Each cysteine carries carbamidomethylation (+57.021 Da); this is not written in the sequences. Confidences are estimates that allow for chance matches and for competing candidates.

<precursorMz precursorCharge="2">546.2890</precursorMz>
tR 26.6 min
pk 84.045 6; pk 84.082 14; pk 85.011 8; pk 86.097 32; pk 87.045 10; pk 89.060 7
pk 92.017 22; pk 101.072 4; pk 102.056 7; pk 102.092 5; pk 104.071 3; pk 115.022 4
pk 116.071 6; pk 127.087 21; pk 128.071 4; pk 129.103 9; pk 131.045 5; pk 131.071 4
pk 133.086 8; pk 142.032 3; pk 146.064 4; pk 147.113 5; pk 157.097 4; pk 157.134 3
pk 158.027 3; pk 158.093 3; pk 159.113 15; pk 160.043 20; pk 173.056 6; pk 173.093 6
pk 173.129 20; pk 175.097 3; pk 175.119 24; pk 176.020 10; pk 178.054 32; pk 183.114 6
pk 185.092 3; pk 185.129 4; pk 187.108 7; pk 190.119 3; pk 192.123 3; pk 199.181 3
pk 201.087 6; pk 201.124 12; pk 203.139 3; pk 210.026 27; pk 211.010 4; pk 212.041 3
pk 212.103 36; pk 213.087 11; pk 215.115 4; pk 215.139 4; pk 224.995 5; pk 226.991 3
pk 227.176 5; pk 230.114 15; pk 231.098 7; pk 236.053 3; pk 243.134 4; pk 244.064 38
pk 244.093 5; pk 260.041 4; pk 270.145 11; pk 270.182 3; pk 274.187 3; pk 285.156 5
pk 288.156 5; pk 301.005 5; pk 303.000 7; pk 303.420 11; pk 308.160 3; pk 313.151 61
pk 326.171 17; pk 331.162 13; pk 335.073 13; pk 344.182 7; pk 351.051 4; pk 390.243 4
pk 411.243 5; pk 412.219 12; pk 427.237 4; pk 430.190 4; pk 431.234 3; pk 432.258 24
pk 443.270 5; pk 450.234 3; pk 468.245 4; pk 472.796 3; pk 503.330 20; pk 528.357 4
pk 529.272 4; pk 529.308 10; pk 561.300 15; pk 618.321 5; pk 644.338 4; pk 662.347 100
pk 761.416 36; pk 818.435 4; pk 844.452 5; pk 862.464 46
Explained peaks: y1 175.119 | y2 274.187 | y4 432.258 | y5 561.300 | y6 662.347 | y7 761.416 | y8 862.464 | b1 131.045 | b2 230.114 | b3 331.162 | y1-NH3 158.093 | y6-H2O 644.338 | y8-H2O 844.452 | b2-H2O 212.103 | b3-H2O 313.151 | b4-H2O 412.219 | imm. E-H2O 84.045 | imm. E 102.056
Peptide matches:
1) [Carbamyl]-SVTVTEGTVR, probability 0.85
Modifications: carbamylation on the N-terminus | Mass error: +1.5 ppm | Matched intensity: 39% | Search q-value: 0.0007 | Protein: Glucoamylase (NITINOP_0669, A0A0S4KMG9) | Taxon: Candidatus Nitrospira | Measured neutral mass: 1090.563 Da

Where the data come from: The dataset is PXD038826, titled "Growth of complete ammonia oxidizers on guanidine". Sample origin: Candidatus Nitrospira inopinata. For digestion, trypsin was used. Instrument = Q Exactive HF; fragmentation = HCD.